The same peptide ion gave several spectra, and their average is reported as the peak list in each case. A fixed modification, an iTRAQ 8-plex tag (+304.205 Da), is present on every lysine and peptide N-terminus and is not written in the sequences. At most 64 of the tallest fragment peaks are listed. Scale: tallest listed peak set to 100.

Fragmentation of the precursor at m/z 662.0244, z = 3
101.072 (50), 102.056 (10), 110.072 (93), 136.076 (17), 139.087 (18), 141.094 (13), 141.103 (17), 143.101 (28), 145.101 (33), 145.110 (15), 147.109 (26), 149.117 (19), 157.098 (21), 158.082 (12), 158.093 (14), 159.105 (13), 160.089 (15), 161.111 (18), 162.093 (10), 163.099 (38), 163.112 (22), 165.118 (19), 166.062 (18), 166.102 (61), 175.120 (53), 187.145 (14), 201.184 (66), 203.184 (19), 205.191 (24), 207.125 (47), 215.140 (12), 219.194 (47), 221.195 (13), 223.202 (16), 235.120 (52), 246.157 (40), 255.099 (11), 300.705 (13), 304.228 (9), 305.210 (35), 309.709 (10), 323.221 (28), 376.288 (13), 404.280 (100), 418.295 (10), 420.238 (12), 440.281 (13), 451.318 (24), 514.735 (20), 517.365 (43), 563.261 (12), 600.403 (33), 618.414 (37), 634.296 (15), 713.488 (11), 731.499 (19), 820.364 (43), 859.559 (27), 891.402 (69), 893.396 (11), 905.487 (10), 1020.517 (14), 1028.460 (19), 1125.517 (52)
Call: VITLQPHAGEMQEAR [confident]
PTMs: only the fixed ones
Matched intensity: 55%
Assigned peaks:
y1 175.120
y2 246.157
y5 634.296
y7 820.364
y8 891.402
y9 1028.460
y9++ 514.735
y10 1125.517
y10++ 563.261
b1 404.280
b2 517.365
b3 618.414
b4 731.499
b5 859.559
b14++ 905.487
y1-NH3 158.093
b3-H2O 600.403
b4-H2O 713.488
a1 376.288
internal IT-CO 187.145
internal PH-CO 207.125
internal IT 215.140
internal PH 235.120
imm Q 101.072
imm E 102.056
imm H 110.072
whole tag 305.210

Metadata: The sample was taken from Escherichia coli. The experiment used HCD for fragmentation.